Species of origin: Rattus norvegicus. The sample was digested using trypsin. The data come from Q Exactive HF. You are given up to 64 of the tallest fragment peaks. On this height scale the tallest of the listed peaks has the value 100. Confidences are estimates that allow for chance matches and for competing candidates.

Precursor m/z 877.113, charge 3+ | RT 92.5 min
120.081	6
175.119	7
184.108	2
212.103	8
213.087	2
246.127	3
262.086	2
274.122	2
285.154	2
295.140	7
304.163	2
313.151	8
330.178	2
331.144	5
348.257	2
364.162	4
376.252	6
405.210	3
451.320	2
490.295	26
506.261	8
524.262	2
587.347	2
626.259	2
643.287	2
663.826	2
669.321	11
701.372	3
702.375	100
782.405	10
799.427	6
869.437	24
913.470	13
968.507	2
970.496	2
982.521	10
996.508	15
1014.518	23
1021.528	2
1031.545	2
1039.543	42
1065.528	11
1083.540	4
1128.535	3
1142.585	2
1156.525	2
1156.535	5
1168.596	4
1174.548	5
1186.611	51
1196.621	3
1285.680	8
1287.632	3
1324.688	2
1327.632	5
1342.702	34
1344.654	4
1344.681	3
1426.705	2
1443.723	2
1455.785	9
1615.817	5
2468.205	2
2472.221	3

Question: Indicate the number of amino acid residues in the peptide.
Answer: Residues: 21.

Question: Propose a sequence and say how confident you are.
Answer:
#1 [TMTpro]-ANPDPNTC[Carbamidomethyl]LGVFGLSLYTTER (confidence 99%)

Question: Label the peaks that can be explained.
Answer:
y1	175.119
y2	304.163
y3	405.210
y4	506.261
y5	669.321
y6	782.405
y7	869.437
y8	982.521
y9	1039.543
y10	1186.611
y11	1285.680
y12	1342.702
y13	1455.785
y14	1615.817
b1	376.252
b2	490.295
b3	587.347
b4	702.375
b5	799.427
b6	913.470
b7	1014.518
b8	1174.548
b9	1287.632
b10	1344.654
b11	1443.723
y9-H2O	1021.528
y10-H2O	1168.596
y12-H2O	1324.688
b7-H2O	996.508
b8-H2O	1156.535
b10-NH3	1327.632
b11-NH3	1426.705
a1	348.257
internal NP-CO	184.108
internal NP	212.103
internal PD	213.087
internal C[Carbamidomethyl]L-CO	246.127
internal TC[Carbamidomethyl]	262.086
internal C[Carbamidomethyl]L	274.122
internal PNT-H2O	295.140
internal PNT	313.151
internal C[Carbamidomethyl]LG	331.144
internal PNTC[Carbamidomethyl]LG	643.287
immonium F	120.081